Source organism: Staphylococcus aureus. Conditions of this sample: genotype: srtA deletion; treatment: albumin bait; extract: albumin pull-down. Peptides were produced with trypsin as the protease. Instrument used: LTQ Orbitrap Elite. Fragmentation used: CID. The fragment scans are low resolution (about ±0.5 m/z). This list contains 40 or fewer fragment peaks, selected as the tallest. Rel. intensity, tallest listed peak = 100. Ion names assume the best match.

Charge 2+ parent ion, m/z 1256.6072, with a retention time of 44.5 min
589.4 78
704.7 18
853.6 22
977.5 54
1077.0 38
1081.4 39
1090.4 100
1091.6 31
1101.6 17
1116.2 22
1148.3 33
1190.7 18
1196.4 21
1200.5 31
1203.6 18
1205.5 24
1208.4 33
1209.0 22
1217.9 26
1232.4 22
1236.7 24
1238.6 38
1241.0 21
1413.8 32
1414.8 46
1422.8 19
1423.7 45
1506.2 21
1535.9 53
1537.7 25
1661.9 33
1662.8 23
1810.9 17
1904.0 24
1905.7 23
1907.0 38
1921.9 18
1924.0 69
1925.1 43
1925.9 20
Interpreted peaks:
m/z 589.4: y(5)
m/z 977.5: y(8) +C[Propionamide]TL
m/z 1205.5: y(10) +DI
m/z 1413.8: y(12) +HA
m/z 1661.9: y(14) +TF
m/z 1921.9: y(16) +LF
m/z 704.7: b(6)
m/z 1236.7: b(10)
m/z 1422.8: b(12) +AD
m/z 1535.9: b(13) +I
m/z 1810.9: b(15) +C[Propionamide]T
m/z 1924.0: b(16) +L
m/z 1904.0: y(16)-H2O
m/z 1907.0: b(16)-NH3
m/z 1090.4: y(18) 2+ or y(9)
m/z 1662.8: y(14) isotope
m/z 1925.1: b(16) isotope
Likeliest peptide: AFDEKLFTFHADIC[Propionamide]TLPDTEK
ID confidence: 75%
Measured neutral mass: 2511.200 Da